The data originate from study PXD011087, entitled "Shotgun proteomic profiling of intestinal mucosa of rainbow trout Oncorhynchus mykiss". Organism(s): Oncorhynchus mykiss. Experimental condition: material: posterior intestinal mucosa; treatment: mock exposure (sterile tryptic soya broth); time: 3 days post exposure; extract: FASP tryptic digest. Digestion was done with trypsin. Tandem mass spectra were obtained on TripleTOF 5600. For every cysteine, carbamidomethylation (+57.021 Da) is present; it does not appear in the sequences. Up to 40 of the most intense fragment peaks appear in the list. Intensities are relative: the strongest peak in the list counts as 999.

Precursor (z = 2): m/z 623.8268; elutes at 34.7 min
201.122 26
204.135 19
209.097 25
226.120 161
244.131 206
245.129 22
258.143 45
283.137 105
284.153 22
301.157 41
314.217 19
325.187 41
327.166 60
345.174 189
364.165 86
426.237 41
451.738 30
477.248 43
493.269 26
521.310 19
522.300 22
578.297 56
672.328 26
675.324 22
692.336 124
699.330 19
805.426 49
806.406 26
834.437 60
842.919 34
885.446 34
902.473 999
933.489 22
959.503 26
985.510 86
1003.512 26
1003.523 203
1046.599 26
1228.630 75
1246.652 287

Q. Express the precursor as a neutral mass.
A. 1245.639 Da, obtained as 2 × (m/z − 1.00728).

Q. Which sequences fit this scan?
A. DKTPLNTLCGK (confidence 99%)

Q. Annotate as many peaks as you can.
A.
y2 204.14
b2-H2O 226.12
b2 244.13
int. PLN 325.19
b3-H2O 327.17
b3 345.17
y3 364.17
int. TPLN 426.24
y8^2 451.74
y4 477.25
y9-H2O^2 493.27
y5 578.30
y6-NH3 675.32
y6 692.34
y7 805.43
y8-NH3 885.45
y8 902.47
y9-H2O 985.51
y9 1003.52
prec 1246.65

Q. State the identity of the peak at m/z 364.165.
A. That's y3 at m/z 364.165, in other words the last 3 residues (CGK), charge 1+.

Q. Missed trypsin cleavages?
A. 1 found, after K2.

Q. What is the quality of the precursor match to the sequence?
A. +0.3 ppm, based on a calculated m/z of 623.8266.

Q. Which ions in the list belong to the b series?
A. b2 and b3.